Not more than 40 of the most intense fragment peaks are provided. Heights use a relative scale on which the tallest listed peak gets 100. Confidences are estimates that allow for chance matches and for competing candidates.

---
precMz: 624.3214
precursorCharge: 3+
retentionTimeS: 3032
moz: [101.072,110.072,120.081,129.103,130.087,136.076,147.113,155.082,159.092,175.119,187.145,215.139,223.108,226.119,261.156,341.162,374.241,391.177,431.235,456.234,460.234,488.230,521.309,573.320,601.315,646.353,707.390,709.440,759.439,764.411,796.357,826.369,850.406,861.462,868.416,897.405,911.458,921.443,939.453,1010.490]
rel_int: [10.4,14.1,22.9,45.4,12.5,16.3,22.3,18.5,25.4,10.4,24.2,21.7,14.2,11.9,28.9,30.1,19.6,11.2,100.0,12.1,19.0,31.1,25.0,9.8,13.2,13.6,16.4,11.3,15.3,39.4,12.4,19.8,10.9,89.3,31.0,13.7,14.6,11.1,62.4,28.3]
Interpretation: ITIGH(ox)DSAGAAPGWFLNK
Est. probability: 0.65
Runners-up: something else (confidence 0.35)
Measured neutral mass: 1869.942 Da
Identified fragments: 110.072 -> imm(H); 120.081 -> imm(F); 129.103 -> y1-18; 130.087 -> y1-17; 147.113 -> y1; 155.082 -> int PG; 159.092 -> imm(W); 187.145 -> a2; 215.139 -> b2; 226.119 -> int APG; 261.156 -> y2; 341.162 -> int PGW; 374.241 -> y3; 391.177 -> int GWF; 431.235 -> y7^2; 488.230 -> int PGWF; 521.309 -> y4; 601.315 -> int PGWFL; 707.390 -> y5; 764.411 -> y6; 850.406 -> b9-18; 861.462 -> y7; 868.416 -> b9; 911.458 -> a10; 921.443 -> b10-18; 939.453 -> b10; 1010.490 -> b11

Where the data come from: The sample derives from Actinia fragacea. Conditions of this sample: extract: SDT buffer protein extract, trypsin digest. Protein cleavage by trypsin. The instrument in this experiment was Q Exactive HF; ions were fragmented by HCD.